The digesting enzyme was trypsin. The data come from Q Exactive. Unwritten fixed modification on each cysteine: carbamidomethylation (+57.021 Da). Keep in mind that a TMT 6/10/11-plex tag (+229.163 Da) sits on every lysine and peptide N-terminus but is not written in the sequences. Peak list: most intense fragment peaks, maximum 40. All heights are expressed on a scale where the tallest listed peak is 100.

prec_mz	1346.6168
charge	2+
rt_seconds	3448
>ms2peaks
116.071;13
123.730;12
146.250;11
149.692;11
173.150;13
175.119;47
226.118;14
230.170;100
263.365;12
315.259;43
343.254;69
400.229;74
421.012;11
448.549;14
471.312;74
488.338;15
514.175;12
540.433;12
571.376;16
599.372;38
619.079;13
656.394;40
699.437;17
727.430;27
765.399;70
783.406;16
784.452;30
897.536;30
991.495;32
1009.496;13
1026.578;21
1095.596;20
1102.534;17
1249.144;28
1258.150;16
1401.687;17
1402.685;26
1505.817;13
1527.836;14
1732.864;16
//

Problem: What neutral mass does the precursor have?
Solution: 2691.219 Da. Working: subtract the proton mass 1.00728 from the m/z, then multiply by 2.

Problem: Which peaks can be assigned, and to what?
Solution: y1 = 175.119 | y3 = 400.229 | b1 = 343.254 | b2 = 471.312 | b3 = 599.372 | b4 = 656.394 | b5 = 727.430 | b6 = 784.452 | b7 = 897.536 | b8 = 1026.578 | y8-H3PO4 = 765.399 | y10-H3PO4 = 991.495 | b9-H3PO4 = 1095.596 | a1 = 315.259 | a3 = 571.376 | a5 = 699.437 | internal PQ = 226.118 | cleaved tag = 230.170

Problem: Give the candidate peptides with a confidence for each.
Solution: LQQGAGLES[+79.9663]PQGQPEPGAAS[+79.9663]PQR
Confidence in the match: 0.99
Other contenders: n/a

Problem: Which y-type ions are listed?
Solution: y1 and y3.

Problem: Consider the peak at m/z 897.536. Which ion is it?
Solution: Assignment for m/z 897.536: b7, i.e. the first 7 residues (LQQGAGL), charge 1+.

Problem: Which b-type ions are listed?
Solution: b1, b2, b3, b4, b5, b6, b7 and b8.

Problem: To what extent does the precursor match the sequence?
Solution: The m/z should be 1346.6202 in theory, so the error is -2.5 ppm.